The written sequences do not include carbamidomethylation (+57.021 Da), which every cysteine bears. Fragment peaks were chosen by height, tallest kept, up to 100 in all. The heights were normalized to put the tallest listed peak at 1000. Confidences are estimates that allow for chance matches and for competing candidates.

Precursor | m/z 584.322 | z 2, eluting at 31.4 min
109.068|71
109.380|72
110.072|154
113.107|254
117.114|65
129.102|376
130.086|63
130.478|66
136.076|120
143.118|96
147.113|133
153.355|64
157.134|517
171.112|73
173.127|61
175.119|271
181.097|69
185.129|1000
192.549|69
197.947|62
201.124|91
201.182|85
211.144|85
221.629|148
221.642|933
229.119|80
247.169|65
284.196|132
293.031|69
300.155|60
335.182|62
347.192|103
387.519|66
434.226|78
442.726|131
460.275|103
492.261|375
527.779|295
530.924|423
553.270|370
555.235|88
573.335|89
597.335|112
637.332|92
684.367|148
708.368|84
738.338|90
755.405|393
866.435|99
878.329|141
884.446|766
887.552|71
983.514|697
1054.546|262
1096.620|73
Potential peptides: {"IAVEASHLAEK": "99%"}
Explained intensity: 60% | Source protein: Flavin-containing monooxygenase 1 (FMO1, Q01740) | Observed mass: 1166.629 Da | Order not shown by the fragments: A9-E10
Ion assignments: 185.13: b_2; 884.45: y_8; 983.51: y_9; 157.13: a_2; 755.41: y_7; 129.10: y_1-H2O; 492.26: y_9^2+; 527.78: y_10^2+; 1054.55: y_10; 110.07: imm(H); 684.37: y_6; 147.11: y_1; 284.20: b_3; 442.73: y_8^2+; 597.34: y_5; 347.19: y_3; 460.28: y_4; 866.44: y_8-H2O; 143.12: internal AV-CO; 201.12: internal VE-CO; 708.37: b_7; 229.12: internal VE; 171.11: internal AV; 130.09: y_1-NH3; 300.16: internal AVE

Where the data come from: Derived from Homo sapiens. Sample details: material: kidney tissue; method: LC-MS/MS, Q Exactive HF. Fragmentation = HCD.